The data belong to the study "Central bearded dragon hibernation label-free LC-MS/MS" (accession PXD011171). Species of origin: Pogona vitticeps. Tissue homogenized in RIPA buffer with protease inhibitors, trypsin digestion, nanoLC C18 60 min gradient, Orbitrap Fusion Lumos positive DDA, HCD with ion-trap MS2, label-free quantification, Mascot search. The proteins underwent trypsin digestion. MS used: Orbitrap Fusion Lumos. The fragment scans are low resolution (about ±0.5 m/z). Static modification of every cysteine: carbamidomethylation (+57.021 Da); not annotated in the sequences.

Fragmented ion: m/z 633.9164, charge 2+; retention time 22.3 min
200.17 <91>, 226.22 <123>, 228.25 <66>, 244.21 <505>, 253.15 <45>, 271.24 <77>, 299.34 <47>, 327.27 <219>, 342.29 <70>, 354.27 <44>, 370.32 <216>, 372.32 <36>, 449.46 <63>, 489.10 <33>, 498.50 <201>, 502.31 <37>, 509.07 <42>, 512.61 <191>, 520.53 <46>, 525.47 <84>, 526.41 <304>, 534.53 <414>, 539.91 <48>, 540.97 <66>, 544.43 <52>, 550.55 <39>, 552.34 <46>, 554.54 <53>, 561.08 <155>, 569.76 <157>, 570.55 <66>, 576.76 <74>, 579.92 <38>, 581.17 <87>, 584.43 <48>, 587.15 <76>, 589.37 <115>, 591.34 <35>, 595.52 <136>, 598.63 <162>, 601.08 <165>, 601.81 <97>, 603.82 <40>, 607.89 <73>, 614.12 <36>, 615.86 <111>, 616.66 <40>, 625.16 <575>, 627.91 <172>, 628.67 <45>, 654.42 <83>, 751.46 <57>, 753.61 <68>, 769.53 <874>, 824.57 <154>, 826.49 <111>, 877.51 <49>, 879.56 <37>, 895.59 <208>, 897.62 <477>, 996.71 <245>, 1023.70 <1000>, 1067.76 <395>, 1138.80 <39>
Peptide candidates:
- AKAVKPKTAKPK: confident
PTMs: none
Molecular formula: C58H107N17O14
Calculated monoisotopic mass: 1265.8183 Da
Mass error: -0.1 ppm
Bonds covered: 11 of 11
Protein: Histone H1.4 (H1-4, A0A6J0T843)
Protein positions: 187-198
Species: Pogona vitticeps
Order not shown by the fragments: none
Ions assigned:
b2	200.17
y2-H2O	226.22
y2	244.21
b3-H2O	253.15
b3	271.24
a4	342.29
y3-H2O	354.27
b4	370.32
y3	372.32
y8++	449.46
b5	498.50
b10++	512.61
y10-H2O++	525.47
y5-H2O	526.41
y10++	534.53
y5	544.43
b11++	561.08
b6	595.52
y11++	598.63
p-H2O++	625.16
y6-H2O	654.42
y7-H2O	751.46
y7	769.53
b8	824.57
b9-H2O	877.51
y8-H2O	879.56
b9	895.59
y8	897.62
y9	996.71
b10	1023.70
y10	1067.76